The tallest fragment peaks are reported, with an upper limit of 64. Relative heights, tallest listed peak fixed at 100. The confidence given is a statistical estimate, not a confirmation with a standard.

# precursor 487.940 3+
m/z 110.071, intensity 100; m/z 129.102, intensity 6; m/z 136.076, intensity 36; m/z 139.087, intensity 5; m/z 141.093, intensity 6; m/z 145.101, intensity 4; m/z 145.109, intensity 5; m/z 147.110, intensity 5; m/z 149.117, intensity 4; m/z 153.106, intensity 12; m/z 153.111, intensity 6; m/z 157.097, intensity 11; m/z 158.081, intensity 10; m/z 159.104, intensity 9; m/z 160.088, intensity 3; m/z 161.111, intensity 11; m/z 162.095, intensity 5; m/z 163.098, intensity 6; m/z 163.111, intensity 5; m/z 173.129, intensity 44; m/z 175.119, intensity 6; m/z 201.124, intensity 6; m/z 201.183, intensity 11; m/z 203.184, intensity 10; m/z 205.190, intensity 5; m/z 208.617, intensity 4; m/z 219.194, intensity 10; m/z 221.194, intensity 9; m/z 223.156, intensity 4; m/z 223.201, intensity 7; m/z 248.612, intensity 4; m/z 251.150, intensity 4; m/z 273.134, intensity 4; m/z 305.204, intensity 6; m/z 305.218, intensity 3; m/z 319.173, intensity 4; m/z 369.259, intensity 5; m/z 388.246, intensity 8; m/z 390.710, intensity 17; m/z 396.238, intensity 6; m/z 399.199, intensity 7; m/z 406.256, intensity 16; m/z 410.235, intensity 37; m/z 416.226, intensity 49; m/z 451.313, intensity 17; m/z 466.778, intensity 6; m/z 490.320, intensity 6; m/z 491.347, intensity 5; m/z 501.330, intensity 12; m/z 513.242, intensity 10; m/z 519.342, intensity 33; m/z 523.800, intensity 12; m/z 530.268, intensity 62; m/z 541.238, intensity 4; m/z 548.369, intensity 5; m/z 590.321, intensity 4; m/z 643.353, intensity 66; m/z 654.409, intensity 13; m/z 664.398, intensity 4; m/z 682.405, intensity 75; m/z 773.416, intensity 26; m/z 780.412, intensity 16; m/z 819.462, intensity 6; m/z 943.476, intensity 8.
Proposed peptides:
* (itraq8)-TIYHLNPSGR (prob. 99%)
Modifications: an iTRAQ 8-plex tag on the N-terminus
Chemical formula: C58[13C]7H104N19[15N]O18
Theoretical neutral mass: 1460.8043 Da
Observed mass: 1460.798 Da
Residues whose order the peaks leave open: S8-G9
Annotation: 110.07 is imm H; 682.41 is b3; 643.35 is y6; 530.27 is y5; 416.23 is y4; 410.24 is b4 2+; 136.08 is imm Y; 519.34 is b2; 390.71 is y7 2+; 780.41 is y7; 406.26 is b1; 654.41 is a3; 523.80 is b6 2+; 501.33 is b2-H2O; 513.24 is y5-NH3; 943.48 is y8; 399.20 is y4-NH3; 175.12 is y1; 466.78 is b5 2+; 819.46 is b4; 491.35 is a2; 223.16 is internal-HL-CO; 251.15 is internal-HL; 319.17 is y3; 208.62 is y4 2+; 664.40 is b3-H2O; 160.09 is y3 2+; 305.22 is tag ion

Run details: Organism(s): Phaeodactylum tricornutum. The sample: material: cells; fraction: fraction 1. Mass spectrometer: LTQ Orbitrap Velos.